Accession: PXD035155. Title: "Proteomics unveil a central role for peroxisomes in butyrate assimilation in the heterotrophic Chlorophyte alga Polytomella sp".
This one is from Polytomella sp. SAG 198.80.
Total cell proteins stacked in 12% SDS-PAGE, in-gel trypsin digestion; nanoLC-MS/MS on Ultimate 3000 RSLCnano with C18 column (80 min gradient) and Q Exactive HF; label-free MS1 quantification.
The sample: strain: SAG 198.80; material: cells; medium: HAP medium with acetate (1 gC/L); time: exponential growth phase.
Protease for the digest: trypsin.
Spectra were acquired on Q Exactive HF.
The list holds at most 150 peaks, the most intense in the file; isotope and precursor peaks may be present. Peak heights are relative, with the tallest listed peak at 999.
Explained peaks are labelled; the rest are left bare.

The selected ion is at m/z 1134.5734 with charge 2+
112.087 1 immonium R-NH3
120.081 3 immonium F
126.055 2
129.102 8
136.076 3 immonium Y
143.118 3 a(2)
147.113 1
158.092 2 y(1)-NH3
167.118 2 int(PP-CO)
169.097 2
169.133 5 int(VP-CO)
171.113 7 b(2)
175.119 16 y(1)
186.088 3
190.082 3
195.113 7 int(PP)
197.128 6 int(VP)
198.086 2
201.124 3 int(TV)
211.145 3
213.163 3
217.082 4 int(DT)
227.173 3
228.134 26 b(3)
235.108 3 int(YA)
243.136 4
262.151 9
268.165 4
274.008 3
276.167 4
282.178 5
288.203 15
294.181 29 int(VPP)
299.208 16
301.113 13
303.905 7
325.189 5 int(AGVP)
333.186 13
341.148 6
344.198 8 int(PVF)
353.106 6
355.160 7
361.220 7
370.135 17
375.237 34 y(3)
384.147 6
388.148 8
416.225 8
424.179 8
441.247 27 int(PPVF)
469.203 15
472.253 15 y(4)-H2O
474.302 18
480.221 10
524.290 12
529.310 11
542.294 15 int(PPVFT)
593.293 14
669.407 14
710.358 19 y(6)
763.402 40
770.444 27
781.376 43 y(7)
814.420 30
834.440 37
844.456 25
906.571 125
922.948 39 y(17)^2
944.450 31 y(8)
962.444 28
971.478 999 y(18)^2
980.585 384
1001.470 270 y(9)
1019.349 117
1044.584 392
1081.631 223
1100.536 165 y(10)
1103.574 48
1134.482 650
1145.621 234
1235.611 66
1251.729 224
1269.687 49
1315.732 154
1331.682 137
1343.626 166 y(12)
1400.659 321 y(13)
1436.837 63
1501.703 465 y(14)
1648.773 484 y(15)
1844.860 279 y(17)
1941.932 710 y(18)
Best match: VAGVPPVFTGGWVGYAGYDTVR
Estimated confidence: 99%
Modified residues: none; Formula: C107H154N26O29; Matched intensity: 56%; Order not fixed by the main ion series: V1-A2, P6-V7, G11-W12, G17-D19, T20-V21